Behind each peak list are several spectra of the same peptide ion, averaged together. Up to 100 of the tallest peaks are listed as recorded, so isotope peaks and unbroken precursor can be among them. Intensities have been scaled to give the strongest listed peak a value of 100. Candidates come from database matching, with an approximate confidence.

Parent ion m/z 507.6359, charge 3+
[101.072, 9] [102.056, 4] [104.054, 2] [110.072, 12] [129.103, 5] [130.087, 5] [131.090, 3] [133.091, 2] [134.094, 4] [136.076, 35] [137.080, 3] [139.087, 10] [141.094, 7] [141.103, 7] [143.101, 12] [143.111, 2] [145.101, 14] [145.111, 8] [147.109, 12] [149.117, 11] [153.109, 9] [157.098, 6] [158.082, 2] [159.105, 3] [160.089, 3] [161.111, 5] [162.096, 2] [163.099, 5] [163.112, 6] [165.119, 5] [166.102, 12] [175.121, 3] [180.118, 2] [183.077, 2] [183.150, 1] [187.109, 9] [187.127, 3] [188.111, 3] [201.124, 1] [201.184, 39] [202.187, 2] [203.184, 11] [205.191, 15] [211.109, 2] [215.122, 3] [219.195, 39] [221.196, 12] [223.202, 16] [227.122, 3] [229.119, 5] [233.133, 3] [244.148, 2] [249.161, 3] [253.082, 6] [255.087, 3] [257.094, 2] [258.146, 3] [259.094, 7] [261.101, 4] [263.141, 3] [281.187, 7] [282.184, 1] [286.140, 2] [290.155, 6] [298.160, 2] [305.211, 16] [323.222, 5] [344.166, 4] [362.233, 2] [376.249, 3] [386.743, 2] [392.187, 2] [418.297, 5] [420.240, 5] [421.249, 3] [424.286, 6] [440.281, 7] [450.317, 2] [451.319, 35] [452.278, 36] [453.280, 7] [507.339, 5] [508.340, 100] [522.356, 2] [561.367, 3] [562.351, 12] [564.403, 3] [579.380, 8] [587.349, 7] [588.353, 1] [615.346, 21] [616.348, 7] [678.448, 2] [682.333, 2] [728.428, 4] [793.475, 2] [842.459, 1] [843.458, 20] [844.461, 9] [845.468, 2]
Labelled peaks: 101.072 is Imm-Q, 136.076 is Imm-Y, 137.080 is Imm-Y isotope, 305.211 is cleaved tag, 392.187 is internal YLD, 424.286 is a1, 451.319 is y1, 452.278 is b1, 453.280 is b1 isotope, 561.367 is y2-H2O, 562.351 is y2-NH3, 579.380 is y2, 587.349 is a2, 588.353 is a2 isotope, 615.346 is b2, 616.348 is b2 isotope, 678.448 is y3, 728.428 is b3, 793.475 is y4, 843.458 is b4, 844.461 is b4 isotope, 845.468 is b4 2nd isotope
Candidate: (+304.21)-FYLDVQK(+304.21) (secure, 99%)
PTMs: an iTRAQ 8-plex tag on the N-terminus and an iTRAQ 8-plex tag on K7; Formula: C58[13C]14H113N15[15N]2O18; Calculated mass: 1519.8860 Da

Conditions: This one is from Escherichia coli. Ion dissociation was performed by HCD.